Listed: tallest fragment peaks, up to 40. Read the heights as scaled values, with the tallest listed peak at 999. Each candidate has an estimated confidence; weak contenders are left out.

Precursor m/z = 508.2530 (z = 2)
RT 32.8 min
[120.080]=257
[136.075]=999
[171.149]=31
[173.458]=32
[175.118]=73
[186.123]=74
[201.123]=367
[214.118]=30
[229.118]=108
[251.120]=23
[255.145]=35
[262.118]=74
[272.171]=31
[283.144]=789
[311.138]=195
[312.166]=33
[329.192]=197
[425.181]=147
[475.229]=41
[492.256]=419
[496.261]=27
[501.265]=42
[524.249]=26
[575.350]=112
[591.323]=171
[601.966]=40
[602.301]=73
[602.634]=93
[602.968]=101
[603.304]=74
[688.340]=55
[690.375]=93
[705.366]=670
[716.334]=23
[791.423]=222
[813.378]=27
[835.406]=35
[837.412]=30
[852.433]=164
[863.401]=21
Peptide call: YFNVYGPR
Chance of being right: 0.99
Elemental formula: C49H66N12O12
Theoretical neutral mass: 1014.4923 Da
Cleavages seen: 7 of 7
Protein match: ADP-L-glycero-D-manno-heptose-6-epimerase (hldD, P67911)
Order not shown by the fragments: none
Identified fragments:
120.080: imm. F
136.075: imm. Y
175.118: y1
186.123: NV-CO internal
214.118: NV internal
255.145: y2-NH3
262.118: FN internal
272.171: y2
283.144: a2
311.138: b2
312.166: y3-NH3
329.192: y3
425.181: b3
475.229: y4-NH3
492.256: y4
524.249: b4
591.323: y5
688.340: y6-NH3
705.366: y6
835.406: y7-NH3
852.433: y7

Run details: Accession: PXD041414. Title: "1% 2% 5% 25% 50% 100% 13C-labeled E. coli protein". The sample was sourced from Escherichia coli. The sample: material: cells; medium: M9 minimal medium with glucose; extract: TCA-acetone protein extract, FASP tryptic digest; treatment: 13C-glucose labelling; dose: 5% 13C atom abundance. Proteins were digested with trypsin. The instrument was Orbitrap Fusion, and the fragmentation method was HCD.